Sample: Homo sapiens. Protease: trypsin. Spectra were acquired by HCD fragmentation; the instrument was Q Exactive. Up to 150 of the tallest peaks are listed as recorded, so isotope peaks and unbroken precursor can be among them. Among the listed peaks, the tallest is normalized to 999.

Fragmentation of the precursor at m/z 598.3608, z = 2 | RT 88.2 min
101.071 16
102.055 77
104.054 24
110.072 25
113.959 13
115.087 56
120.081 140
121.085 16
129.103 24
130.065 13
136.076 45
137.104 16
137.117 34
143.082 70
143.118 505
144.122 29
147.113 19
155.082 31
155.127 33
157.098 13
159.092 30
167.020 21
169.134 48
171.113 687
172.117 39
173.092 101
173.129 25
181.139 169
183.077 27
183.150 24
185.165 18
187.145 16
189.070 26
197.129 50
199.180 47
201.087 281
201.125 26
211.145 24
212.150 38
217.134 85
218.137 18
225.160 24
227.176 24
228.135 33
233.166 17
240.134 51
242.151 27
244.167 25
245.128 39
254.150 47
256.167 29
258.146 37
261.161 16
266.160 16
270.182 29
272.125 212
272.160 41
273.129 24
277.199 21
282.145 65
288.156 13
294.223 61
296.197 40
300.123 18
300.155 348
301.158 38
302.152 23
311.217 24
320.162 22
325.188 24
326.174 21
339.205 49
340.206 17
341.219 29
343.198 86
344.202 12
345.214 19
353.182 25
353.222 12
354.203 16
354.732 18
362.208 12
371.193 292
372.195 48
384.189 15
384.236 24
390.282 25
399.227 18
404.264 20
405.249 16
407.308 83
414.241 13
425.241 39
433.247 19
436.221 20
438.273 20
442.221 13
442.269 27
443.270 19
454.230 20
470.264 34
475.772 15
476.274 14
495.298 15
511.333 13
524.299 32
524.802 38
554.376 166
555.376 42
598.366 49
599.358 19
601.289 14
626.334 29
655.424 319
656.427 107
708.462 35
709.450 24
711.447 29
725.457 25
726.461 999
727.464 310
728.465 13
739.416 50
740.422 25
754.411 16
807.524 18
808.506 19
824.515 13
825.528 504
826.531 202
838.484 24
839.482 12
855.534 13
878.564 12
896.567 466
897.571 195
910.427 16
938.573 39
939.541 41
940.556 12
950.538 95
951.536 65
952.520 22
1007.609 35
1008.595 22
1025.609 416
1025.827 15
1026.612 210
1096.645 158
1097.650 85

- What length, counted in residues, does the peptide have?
  Its length is 11 residues.

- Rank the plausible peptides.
  1. VAEAVATFLIR(+6): 99%

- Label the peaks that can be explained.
  y1 181.139, y2 294.223, y3 407.308, y4 554.376, y5 655.424, y6 726.461, y7 825.528, y8 896.567, y9 1025.609, y10 1096.645, b2 171.113, b3 300.155, b4 371.193, b5 470.264, y2-NH3 277.199, y3-NH3 390.282, y6-H2O^2 354.732, y7-H2O 807.524, y7-NH3 808.506, y7-H2O^2 404.264, y8-H2O 878.564, b3-H2O 282.145, b4-H2O 353.182, a2 143.118, a3 272.160, a4 343.198, a5 442.269, internal AT-H2O 155.082, internal AT 173.092, internal AE-H2O 183.077, internal LI-CO 199.180, internal AE 201.087, internal LI 227.176, internal FL-CO 233.166, internal AVA 242.151, internal FL 261.161, internal AEA 272.125, internal ATF-H2O 302.152, internal ATF 320.162, internal TFL 362.208, internal ATFL 433.247, imm(E) 102.055, imm(F) 120.081, imm(F) iso1 121.085, a2 iso1 144.122, b2 iso1 172.117, internal AEA iso1 273.129, b3 iso1 301.158, a4 iso1 344.202, b4 iso1 372.195, y4 iso1 555.376, y5 iso1 656.427, y6 iso1 727.464, y6 iso2 728.465, y7 iso1 826.531, y8 iso1 897.571, y9 iso1 1026.612, y10 iso1 1097.650

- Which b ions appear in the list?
  b2, b3, b4 and b5.